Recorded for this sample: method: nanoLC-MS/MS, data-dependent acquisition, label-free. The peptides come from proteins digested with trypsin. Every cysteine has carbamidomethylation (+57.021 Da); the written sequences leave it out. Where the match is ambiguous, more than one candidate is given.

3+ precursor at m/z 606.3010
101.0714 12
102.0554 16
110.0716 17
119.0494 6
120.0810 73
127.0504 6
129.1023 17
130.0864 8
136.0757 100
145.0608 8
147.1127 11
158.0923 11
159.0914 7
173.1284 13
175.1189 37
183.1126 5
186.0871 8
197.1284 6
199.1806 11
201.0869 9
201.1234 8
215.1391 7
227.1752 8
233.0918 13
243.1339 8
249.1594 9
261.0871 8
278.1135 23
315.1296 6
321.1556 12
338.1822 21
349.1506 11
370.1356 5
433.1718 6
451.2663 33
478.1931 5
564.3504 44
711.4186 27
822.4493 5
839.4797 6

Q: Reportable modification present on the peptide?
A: No modification to report.

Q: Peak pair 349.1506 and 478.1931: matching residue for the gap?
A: A difference of 129.0425 is observed; it matches glutamate (E), residue mass 129.0426.

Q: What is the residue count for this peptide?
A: It contains 15 residues.

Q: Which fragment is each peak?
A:
y1 175.1189
y2 338.1822
y3 451.2663
y4 564.3504
y5 711.4186
y6 839.4797
b2 278.1135
b3 349.1506
b4 478.1931
y1-NH3 158.0923
y6-NH3 822.4493
b2-NH3 261.0871
a3 321.1556
int. SG-H2O 127.0504
int. SG 145.0608
int. NA 186.0871
int. LL-CO 199.1806
int. AE 201.0869
int. EL-CO 215.1391
int. LL 227.1752
int. EL 243.1339
int. NAE 315.1296
immonium Q 101.0714
immonium E 102.0554
immonium F 120.0810
immonium Y 136.0757

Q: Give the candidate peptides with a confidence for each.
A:
1) YNAELESGNQFLLYR (prob. 0.99)

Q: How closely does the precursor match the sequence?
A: Theoretical m/z 606.3003; mass error +1.1 ppm.